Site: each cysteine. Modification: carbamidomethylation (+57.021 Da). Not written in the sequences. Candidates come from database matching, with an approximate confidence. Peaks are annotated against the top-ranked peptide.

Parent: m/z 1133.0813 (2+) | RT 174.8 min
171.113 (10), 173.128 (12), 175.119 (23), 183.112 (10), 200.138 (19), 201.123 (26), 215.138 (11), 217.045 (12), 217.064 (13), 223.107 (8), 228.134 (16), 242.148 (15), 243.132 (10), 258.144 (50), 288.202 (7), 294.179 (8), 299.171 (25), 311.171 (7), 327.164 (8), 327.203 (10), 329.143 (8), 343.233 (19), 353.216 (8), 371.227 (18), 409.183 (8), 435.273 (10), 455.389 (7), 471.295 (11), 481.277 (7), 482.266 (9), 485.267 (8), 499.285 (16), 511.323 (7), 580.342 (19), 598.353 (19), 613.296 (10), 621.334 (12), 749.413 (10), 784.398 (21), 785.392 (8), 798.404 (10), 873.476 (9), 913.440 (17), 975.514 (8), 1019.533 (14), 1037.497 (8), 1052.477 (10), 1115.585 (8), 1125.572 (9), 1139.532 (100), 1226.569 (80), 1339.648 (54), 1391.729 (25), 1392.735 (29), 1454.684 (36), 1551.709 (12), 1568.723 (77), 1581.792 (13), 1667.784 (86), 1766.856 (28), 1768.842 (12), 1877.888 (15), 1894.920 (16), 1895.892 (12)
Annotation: 175.119 y(1); 288.202 y(2); 435.273 y(3); 621.334 y(5); 784.398 y(6); 913.440 y(7); 1139.532 y(9); 1226.569 y(10); 1339.648 y(11); 1454.684 y(12); 1568.723 y(13); 1667.784 y(14); 1766.856 y(15); 1894.920 y(16); 201.123 b(2); 258.144 b(3); 371.227 b(4); 499.285 b(5); 598.353 b(6); 1551.709 y(13)-NH3; 1877.888 y(16)-NH3; 183.112 b(2)-H2O; 353.216 b(4)-H2O; 481.277 b(5)-H2O; 482.266 b(5)-NH3; 580.342 b(6)-H2O; 173.128 a(2); 343.233 a(4); 471.295 a(5); 171.113 internal LG; 200.138 internal QV-CO; 228.134 internal QV; 242.148 internal IQ; 299.171 internal GIQ; 327.203 internal QVV; 329.143 internal VND
Top candidate: SLGIQVVNDLSPEEYGEFLR
Assignment confidence: strong
PTMs: none; Mass error: +6.9 ppm; Bonds covered: 16 of 19; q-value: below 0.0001; Taxon: Danio rerio; Measured neutral mass: 2264.148 Da

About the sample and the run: This one is from Danio rerio. Proteomics of whole brain homogenates from zebrafish larvae carrying the gabra1 sa43718 nonsense allele compared with wildtype siblings. Pools of nine brains per genotype with two biological replicates were analysed to find proteins with abnormal expression after loss of gabra1 function. Sample details: material: whole brain homogenate. Proteins were proteolysed with trypsin. The data come from Q Exactive.